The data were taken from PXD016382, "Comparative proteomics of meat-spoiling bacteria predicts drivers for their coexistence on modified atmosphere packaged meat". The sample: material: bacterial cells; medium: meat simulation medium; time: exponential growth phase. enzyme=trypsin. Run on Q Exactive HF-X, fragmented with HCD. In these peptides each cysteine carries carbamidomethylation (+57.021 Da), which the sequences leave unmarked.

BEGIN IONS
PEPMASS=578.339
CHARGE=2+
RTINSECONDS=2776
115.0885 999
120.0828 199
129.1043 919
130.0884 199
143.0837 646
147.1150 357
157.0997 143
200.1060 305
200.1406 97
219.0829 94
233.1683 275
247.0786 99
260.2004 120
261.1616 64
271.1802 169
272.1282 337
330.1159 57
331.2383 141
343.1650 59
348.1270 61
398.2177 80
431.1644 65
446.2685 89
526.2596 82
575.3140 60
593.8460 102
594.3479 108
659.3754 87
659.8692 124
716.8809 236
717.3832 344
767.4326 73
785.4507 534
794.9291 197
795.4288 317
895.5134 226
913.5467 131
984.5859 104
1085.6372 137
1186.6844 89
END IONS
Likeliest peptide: FIGDVILHNK
Posterior probability: 0.90
Chemical formula: C54H86N14O14
Bonds covered: 4 of 9
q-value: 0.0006
Protein match: Lipid II isoglutaminyl synthase (glutamine-hydrolyzing) subunit GatD (gatD, A0A2X0RZ09)
Peak annotations: [(120.08, "immonium F"), (130.09, "y1-NH3"), (147.12, "y1"), (233.17, "a2"), (261.16, "b2"), (398.22, "y3"), (895.51, "b8")]